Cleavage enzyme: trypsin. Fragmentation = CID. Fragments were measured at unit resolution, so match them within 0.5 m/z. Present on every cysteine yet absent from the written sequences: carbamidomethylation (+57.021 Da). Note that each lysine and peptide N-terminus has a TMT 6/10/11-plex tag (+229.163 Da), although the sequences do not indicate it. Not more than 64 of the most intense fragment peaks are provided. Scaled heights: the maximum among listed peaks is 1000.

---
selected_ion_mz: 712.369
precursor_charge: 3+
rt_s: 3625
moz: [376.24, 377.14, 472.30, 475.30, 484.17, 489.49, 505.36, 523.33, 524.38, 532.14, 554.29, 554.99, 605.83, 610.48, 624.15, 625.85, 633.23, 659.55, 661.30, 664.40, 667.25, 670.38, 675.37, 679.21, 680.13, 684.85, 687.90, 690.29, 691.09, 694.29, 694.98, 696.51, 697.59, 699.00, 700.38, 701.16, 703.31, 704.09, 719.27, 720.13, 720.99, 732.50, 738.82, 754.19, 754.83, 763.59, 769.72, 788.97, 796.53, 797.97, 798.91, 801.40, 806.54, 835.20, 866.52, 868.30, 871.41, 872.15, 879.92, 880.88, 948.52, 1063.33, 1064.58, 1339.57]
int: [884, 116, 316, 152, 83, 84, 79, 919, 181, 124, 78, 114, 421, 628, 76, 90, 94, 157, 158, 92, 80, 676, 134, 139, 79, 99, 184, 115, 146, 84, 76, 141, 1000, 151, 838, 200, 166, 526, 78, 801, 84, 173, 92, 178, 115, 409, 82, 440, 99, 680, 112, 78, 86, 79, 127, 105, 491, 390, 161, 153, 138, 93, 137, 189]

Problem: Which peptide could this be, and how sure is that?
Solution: EIPYSEDFEVSSFK
Confidence in the match: 99%
Next best: none

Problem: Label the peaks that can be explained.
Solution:
697.59	y_4+
523.33	y_2+
376.24	y_1+
720.13	b_10++
797.97	b_12-H2O++
670.38	b_9++
610.48	y_3+
871.41	b_13-H2O++
605.83	b_8++
763.59	b_11++
472.30	b_2+
1339.57	b_9+
524.38	y_2+ isotope
732.50	b_4+
661.30	b_9-H2O++
948.52	b_6+
532.14	b_7++
377.14	y_1+ isotope
796.53	y_5+
1063.33	b_7+
505.36	y_2-H2O+
801.40	b_5-H2O+

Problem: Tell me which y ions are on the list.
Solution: y1, y2, y3, y4 and y5.

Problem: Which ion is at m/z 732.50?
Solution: The peak at m/z 732.50 is b_4+: the first 4 residues (EIPY), charge 1+.

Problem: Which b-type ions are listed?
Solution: b2, b4, b6, b7, b8, b9, b10 and b11.

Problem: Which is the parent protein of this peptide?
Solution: Centrosome-associated protein 350 (CEP350, Q5VT06), residues 2372 to 2385.